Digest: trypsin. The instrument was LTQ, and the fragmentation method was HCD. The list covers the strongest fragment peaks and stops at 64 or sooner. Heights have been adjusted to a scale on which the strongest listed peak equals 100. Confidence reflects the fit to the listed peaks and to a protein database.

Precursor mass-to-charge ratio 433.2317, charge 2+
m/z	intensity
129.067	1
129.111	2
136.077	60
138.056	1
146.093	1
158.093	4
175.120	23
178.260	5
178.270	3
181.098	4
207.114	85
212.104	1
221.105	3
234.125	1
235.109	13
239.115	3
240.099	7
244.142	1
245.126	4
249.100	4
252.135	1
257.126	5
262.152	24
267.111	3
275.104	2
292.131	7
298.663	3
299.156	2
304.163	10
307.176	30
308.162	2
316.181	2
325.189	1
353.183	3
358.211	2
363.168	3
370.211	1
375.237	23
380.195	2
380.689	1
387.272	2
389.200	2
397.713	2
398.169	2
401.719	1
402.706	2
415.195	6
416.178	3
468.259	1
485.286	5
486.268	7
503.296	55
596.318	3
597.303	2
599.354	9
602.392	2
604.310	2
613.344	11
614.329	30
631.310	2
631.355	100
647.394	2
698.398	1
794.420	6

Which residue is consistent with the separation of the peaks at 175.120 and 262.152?
The spacing comes out at 87.032. That corresponds to serine (S), residue mass 87.032.

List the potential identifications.
AYQQLSR
Posterior probability: 99%

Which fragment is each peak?
136.077 = imm(Y), 158.093 = y1-NH3+, 175.120 = y1+, 207.114 = a2+, 235.109 = b2+, 244.142 = y2-H2O+, 245.126 = y2-NH3+, 257.126 = int(QQ), 262.152 = y2+, 292.131 = int(YQ), 307.176 = y5-H2O++, 316.181 = y5++, 358.211 = y3-NH3+, 363.168 = b3+, 370.211 = int(QQL), 375.237 = y3+, 389.200 = y6-NH3++, 397.713 = y6++, 485.286 = y4-H2O+, 486.268 = y4-NH3+, 503.296 = y4+, 604.310 = b5+, 613.344 = y5-H2O+, 614.329 = y5-NH3+, 631.355 = y5+, 794.420 = y6+

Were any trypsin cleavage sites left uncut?
No.

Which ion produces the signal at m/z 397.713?
m/z 397.713, ion y6++, the last 6 residues (YQQLSR), charge 2+.